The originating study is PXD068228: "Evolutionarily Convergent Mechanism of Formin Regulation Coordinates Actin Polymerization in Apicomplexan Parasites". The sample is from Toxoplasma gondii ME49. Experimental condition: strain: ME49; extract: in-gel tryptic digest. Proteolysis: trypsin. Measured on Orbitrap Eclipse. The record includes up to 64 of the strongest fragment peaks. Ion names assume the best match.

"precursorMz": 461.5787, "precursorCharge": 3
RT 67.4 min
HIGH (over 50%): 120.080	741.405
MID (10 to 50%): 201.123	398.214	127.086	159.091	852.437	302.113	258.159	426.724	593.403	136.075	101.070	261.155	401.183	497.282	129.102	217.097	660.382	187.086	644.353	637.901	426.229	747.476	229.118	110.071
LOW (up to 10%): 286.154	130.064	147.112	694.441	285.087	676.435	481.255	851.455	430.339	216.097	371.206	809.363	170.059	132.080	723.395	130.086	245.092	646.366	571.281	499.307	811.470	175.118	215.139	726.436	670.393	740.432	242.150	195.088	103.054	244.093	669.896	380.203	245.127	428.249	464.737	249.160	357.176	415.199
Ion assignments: 147.112 y1 +K, 261.155 y3 +GG, 398.214 y4 +H, 497.282 y5 +V, 644.353 y6 +F, 741.405 y7 +P, 371.206 y7++, 286.154 b2 +VW, 401.183 b3 +D, 129.102 y1-H2O, 130.086 y1-NH3, 380.203 y4-H2O, 852.437 y8-NH3, 426.724 y8-NH3++, 258.159 a2, 195.088 int. HG, 201.123 int. DI-CO, 229.118 int. DI, 242.150 int. IQ, 245.127 int. PF, 302.113 int. WD, 357.176 int. DIQ, 415.199 int. WDI, 481.255 int. PFVH, 101.070 imm Q, 110.071 imm H, 120.080 imm F, 159.091 imm W
Sequence: VWDIQPFVHGGK
Confidence in the match: high, 99%
Chemical formula: C66H95N17O16 | Mass error: +0.0 ppm | Cleavages seen: 8 of 11 | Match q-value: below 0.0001 | Taxon: Toxoplasma gondii | Order not fixed by the main ion series: V1-W2, I4-Q5